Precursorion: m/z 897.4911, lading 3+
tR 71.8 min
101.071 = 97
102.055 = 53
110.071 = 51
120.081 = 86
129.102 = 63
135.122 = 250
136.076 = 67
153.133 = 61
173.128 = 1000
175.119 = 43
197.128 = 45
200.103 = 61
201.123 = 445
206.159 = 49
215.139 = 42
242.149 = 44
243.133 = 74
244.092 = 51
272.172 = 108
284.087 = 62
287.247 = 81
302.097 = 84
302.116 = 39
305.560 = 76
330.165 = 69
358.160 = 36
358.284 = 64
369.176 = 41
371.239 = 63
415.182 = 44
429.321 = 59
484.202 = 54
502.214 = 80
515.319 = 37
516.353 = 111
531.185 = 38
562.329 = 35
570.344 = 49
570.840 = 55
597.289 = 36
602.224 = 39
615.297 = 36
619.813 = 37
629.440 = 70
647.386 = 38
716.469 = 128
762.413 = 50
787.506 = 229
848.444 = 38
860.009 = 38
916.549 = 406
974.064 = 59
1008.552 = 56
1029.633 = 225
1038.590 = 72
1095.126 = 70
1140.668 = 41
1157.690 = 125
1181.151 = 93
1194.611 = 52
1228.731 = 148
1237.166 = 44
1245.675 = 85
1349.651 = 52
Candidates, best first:
- SLEGDLEDLK(+6.02)DQIAQLEASLSAAK(+6.02)K(+6.02) 0.99
Calculated monoisotopic mass: 2689.4520 Da
Error: -0.2 ppm
Explained intensity: 83%
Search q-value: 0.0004
Source protein: Lamin-B1 (Lmnb1, P14733)
Neutral mass: 2689.451 Da
Order taken from the database: S1-L2, G4-D5, D8-L9, K10-Q12
Fragment annotation: a2 at 173.128, b2 at 201.123, y9 at 916.549, y1-H2O at 135.122, y8 at 787.506, y10 at 1029.633, y12 at 1228.731, y7 at 716.469, y11 at 1157.690, y5 at 516.353, imm. Q at 101.071, y22(2+) at 1181.151, y23(2+) at 1245.675, internal-EGD at 302.097, y2 at 287.247, b5 at 502.214, internal-LE at 243.133, y19(2+) at 1038.590, y6 at 629.440, y20(2+) at 1095.126, b3 at 330.165, y3 at 358.284, internal-EGD-H2O at 284.087, y1 at 153.133, internal-AQ at 200.103, y18(2+) at 974.064, y4 at 429.321, y11-NH3(2+) at 570.840, b5-H2O at 484.202, imm. E at 102.055, b12 at 1349.651, internal-DQ at 244.092, y11-H2O(2+) at 570.344, internal-AK(+6.02) at 206.159, internal-QI at 242.149, y23-NH3(2+) at 1237.166, internal-LEGD at 415.182, internal-LE-CO at 215.139, y11-NH3 at 1140.668, b4-H2O at 369.176, y16(2+) at 860.009, y10(2+) at 515.319, b6-H2O at 597.289, internal-DLE at 358.160, b6 at 615.297

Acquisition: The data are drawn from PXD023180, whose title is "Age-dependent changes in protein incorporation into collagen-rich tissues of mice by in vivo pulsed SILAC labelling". The biological material was derived from Mus musculus. Sample conditions: treatment: pulsed SILAC heavy lysine diet. Protease used: trypsin. Fragment ions were generated by HCD.